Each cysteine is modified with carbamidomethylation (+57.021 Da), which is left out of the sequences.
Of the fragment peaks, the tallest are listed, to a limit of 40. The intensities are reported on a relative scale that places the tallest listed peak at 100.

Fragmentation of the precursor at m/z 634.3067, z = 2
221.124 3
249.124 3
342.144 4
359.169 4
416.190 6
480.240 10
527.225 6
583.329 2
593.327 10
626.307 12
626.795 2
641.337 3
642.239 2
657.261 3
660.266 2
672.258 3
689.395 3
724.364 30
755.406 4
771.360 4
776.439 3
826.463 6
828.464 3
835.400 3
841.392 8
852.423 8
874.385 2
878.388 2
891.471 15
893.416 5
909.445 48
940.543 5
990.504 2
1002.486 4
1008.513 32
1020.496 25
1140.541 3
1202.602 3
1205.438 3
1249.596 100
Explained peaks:
mz,ion
480.240,y4
593.327,y5
724.364,y6
852.423,y7
909.445,y8
1008.513,y9
359.169,b3
416.190,b4
835.400,y7-NH3
990.504,y9-H2O
342.144,b3-NH3
527.225,b5-NH3
771.360,b7-NH3
841.392,b8-H2O
ID: QMVGQMLAFDK, probability 0.99
Mods: none; Chemical formula: C55H90N14O16S2; Monoisotopic mass: 1266.6101 Da; Precursor error: -8.8 ppm; Protein's organism: Periconia digitata; Observed mass: 1266.599 Da; Order taken from the database: Q1-M2, A8-K11

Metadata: Organism(s): Periconia digitata. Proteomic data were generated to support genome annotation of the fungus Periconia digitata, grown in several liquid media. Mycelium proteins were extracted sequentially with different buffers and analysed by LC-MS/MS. Sample conditions: strain: Y3 (CNCM I-4278); material: mycelium. Enzyme used for proteolysis: trypsin. Instrument used: timsTOF Pro.